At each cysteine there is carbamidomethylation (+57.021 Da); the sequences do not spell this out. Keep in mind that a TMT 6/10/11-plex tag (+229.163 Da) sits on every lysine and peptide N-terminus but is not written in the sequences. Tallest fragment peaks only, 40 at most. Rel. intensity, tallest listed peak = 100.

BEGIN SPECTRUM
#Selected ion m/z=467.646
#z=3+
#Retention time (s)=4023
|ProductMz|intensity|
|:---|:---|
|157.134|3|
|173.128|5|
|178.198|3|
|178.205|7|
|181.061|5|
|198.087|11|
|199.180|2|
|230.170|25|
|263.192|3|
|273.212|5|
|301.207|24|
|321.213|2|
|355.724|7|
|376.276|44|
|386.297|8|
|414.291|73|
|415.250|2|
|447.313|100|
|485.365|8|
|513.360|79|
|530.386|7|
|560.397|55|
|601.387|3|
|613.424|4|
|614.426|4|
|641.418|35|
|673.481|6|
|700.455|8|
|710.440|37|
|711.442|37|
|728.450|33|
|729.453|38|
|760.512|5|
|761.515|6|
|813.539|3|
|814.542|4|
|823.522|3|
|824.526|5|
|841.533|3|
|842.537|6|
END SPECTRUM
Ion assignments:
- 376.276: y1
- 447.313: y2
- 560.397: y3
- 673.481: y4
- 760.512: y5
- 301.207: b1
- 414.291: b2
- 513.360: b3
- 641.418: b4
- 728.450: b5
- 841.533: b6
- 710.440: b5-H2O
- 823.522: b6-H2O
- 273.212: a1
- 386.297: a2
- 485.365: a3
- 613.424: a4
- 700.455: a5
- 813.539: a6
- 230.170: tag ion
Best match: ALVQSLLAK
ID confidence: 0.99
Elemental formula: C59[13C]8H119N13[15N]2O16 | Explained intensity: 78% | Species: Mus musculus | Stretches of unproven order: none

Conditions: This one is from Mus musculus. Sample conditions: run type: fraction series; material: liver; genotype: Hlcs floxed; time: 24 h fasted; tmt mix: eGFP-injected control and iCre-injected Hlcs liver knockout; fraction: 23. The proteins were cleaved with trypsin. For these measurements the instrument was Orbitrap Fusion Lumos and fragmentation was done by HCD.